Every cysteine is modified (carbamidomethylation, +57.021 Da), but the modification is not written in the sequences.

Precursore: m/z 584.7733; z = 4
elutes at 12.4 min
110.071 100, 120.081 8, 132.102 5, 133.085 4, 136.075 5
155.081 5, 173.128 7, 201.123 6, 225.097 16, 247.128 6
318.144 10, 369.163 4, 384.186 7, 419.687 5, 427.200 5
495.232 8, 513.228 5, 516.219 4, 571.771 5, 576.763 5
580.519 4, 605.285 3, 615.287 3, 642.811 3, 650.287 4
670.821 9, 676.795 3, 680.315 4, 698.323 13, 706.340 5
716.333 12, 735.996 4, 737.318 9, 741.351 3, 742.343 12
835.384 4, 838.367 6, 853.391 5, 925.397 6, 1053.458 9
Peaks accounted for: y(1) at 132.102; y(2) at 247.128; y(3) at 384.186; y(4) at 513.228; y(5) at 650.287; y(6) at 737.318; y(6) 2+ at 369.163; y(7) at 838.367; y(7) 2+ at 419.687; y(8) at 925.397; y(10) at 1053.458; y(14) 2+ at 742.343; y(14) 3+ at 495.232; b(2) at 225.097; b(5) at 516.219; b(6) at 615.287; b(7) at 716.333; b(8) at 853.391; b(8) 2+ at 427.200; b(13) 2+ at 670.821; b(14) 2+ at 706.340; b(7)-H2O at 698.323; b(8)-H2O at 835.384; b(11)-H2O 2+ at 576.763; p-NH3 4+ at 580.519; PG internal at 155.081; VT-CO internal at 173.128; VT internal at 201.123; PGY internal at 318.144; Imm-H at 110.071; Imm-F at 120.081; Imm-Y at 136.075
Top hit: HSGFSVTHPGYLGASTSHEHDL
How sure: 99%
Calculated monoisotopic mass: 2335.0618 Da | Precursor mass error: +1.0 ppm | Explained intensity: 91% | Bond coverage: 15 of 21 | From protein: Kallikrein-12 (KLK12, Q9UKR0) | Residues: 88-109 | Residues whose order the peaks leave open: H1-S2, G3-S5, P9-L12

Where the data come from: Species of origin: Homo sapiens. Fragmentation | HCD.